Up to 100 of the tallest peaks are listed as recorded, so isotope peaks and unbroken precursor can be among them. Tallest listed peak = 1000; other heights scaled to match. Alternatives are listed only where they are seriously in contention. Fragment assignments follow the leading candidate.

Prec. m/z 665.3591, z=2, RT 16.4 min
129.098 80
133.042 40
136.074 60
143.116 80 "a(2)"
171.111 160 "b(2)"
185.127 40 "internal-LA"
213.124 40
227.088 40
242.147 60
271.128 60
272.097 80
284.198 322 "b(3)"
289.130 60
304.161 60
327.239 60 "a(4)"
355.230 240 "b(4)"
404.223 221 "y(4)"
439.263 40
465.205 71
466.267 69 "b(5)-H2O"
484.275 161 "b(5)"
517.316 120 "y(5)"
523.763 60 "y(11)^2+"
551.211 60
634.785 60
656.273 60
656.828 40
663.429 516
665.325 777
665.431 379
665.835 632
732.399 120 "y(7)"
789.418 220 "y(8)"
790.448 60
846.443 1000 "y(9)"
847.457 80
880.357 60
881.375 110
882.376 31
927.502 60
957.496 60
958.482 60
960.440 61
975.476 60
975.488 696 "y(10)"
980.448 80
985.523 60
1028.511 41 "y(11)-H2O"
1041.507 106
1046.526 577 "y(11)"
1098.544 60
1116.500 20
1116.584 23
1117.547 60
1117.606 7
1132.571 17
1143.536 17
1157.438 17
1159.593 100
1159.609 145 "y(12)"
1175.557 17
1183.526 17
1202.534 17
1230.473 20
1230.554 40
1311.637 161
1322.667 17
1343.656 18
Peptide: GLLAEGGTNIGTAR (prob. 99%)
Mass error: -0.9 ppm; Cleavages seen: 8 of 13; Residues whose order the peaks leave open: G1-L2, T8-N9, G11-R14

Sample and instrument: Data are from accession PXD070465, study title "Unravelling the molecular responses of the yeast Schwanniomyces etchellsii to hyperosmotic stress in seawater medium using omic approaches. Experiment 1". The sample: organism: Schwanniomyces etchellsii; strain: CECT 11406; material: yeast cells. Cleavage enzyme: trypsin. Mass spectrometer: TripleTOF 6600+.